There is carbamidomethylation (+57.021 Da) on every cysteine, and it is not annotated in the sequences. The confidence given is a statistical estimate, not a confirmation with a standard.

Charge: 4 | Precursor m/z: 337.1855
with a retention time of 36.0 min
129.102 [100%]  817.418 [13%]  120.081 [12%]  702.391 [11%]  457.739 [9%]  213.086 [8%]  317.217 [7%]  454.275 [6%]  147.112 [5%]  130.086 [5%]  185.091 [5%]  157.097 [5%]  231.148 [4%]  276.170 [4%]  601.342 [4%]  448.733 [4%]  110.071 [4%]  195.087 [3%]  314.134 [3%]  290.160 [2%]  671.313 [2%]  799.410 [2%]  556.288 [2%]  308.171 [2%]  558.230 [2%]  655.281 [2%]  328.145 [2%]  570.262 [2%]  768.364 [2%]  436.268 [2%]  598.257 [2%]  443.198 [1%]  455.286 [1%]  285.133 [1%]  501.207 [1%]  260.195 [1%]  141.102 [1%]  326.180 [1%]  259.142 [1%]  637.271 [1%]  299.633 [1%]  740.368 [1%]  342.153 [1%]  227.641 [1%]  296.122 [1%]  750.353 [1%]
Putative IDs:
- GVFKPDTFHGLK [confident, 99%]
Theoretical neutral mass: 1344.7190 Da | Share of listed intensity explained: 88% | Precursor neutral mass: 1344.713 Da | Residues the ladder does not order: G1-V2, F3-K4
Fragment assignments:
129.102 a2
817.418 y7
120.081 imm. F
702.391 y6
457.739 y8²⁺
213.086 internal-PD
317.217 y3
454.275 y4
147.112 y1
130.086 y1-NH3
185.091 internal-PD-CO
157.097 b2
276.170 a3
601.342 y5
448.733 y8-H2O²⁺
110.071 imm. H
195.087 internal-HG
314.134 internal-PDT
799.410 y7-H2O
308.171 internal-HGL
655.281 internal-PDTFHG
436.268 y4-H2O
598.257 internal-PDTFH
285.133 internal-FH
501.207 internal-DTFH
260.195 y2
342.153 internal-FHG
227.641 y4²⁺
296.122 internal-PDT-H2O

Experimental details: This one is from Homo sapiens. Fragmentation was carried out by HCD.